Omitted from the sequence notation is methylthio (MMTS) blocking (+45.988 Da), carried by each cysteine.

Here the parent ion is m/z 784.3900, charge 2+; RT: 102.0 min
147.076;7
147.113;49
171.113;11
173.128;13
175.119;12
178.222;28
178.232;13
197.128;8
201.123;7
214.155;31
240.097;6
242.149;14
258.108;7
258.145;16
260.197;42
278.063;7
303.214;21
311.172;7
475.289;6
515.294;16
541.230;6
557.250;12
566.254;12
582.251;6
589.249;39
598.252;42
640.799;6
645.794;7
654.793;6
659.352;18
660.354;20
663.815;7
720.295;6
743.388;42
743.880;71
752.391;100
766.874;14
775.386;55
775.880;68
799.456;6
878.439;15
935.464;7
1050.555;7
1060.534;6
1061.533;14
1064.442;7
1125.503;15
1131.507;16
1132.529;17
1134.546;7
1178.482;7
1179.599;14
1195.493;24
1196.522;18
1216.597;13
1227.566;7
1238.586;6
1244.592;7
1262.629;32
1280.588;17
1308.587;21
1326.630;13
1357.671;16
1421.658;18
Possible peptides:
- QIM[Oxidation]ENAEINNIIK, carrying a sodium ion in place of a proton (+21.982 Da) at an undetermined site (confidence 0.90)
Neutral mass: 1566.765 Da
Peak identities:
  147.113 y1+
  260.197 y2+
  1050.555 y9+
  1179.599 y10+
  1326.630 y11+
  663.815 y11++
  242.149 b2+
  1195.493 b10+
  1308.587 b11+
  1421.658 b12+
  1262.629 y11-CH4SO+
  1064.442 b9-NH3+
  1131.507 b10-CH4SO+
  1178.482 b10-NH3+
  1244.592 b11-CH4SO+
  1357.671 b12-CH4SO+
  214.155 a2+
  1280.588 a11+
  752.391 precursor-CH4SO++
  775.386 precursor-H2O++
  775.880 precursor-NH3++

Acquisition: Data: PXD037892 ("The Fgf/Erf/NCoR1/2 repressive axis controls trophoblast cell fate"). In terms of species, the sample is from Mus musculus. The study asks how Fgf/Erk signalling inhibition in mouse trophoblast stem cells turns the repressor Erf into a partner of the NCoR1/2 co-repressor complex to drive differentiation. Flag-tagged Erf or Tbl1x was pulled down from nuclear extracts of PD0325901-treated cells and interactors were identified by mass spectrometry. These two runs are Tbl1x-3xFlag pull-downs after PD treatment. Digested with trypsin. MS/MS fragmentation: HCD.